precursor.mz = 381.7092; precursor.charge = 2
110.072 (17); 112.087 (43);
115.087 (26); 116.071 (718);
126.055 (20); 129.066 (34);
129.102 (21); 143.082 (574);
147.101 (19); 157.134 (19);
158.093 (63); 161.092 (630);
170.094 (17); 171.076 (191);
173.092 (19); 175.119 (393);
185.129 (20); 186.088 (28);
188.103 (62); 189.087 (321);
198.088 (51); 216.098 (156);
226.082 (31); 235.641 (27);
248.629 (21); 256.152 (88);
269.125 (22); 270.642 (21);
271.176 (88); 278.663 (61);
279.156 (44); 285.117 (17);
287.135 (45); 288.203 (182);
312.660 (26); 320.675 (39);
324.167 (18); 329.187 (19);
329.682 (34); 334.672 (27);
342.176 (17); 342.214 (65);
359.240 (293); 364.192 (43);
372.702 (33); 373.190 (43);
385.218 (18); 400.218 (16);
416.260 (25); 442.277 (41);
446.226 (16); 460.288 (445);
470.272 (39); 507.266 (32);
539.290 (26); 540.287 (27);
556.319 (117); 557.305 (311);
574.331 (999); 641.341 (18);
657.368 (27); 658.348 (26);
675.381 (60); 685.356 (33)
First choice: STNTALR
Conf.: high
Calculated mass: 761.4032 Da | Precursor mass error: +0.9 ppm | Share of listed intensity explained: 70% | Bonds covered: 6 of 6 | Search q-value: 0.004 | Neutral mass: 761.404 Da | Residues the ladder does not order: none
Fragment ions: 175.119: y1; 288.203: y2; 359.240: y3; 460.288: y4; 574.331: y5; 675.381: y6; 189.087: b2; 158.093: y1-NH3; 271.176: y2-NH3; 342.214: y3-NH3; 442.277: y4-H2O; 556.319: y5-H2O; 557.305: y5-NH3; 278.663: y5-H2O++; 279.156: y5-NH3++; 657.368: y6-H2O; 658.348: y6-NH3; 329.187: y6-H2O++; 329.682: y6-NH3++; 171.076: b2-H2O; 285.117: b3-H2O; 161.092: a2; 372.702: prec-H2O++; 157.134: AL-CO internal; 173.092: TA internal; 185.129: AL internal; 188.103: TN-CO internal; 198.088: TN-H2O internal; 216.098: TN internal; 269.125: NTA-H2O internal; 287.135: NTA internal; 400.218: NTAL internal; 112.087: imm. R-NH3

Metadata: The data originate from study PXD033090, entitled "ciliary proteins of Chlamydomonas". The sample comes from Chlamydomonas reinhardtii. Conditions of this sample: strain: 21gr (CC-1690, mt+); genotype: wild type; material: cilia. For digestion, trypsin was used. The measurements used Q Exactive HF as the mass spectrometer and HCD for fragmentation.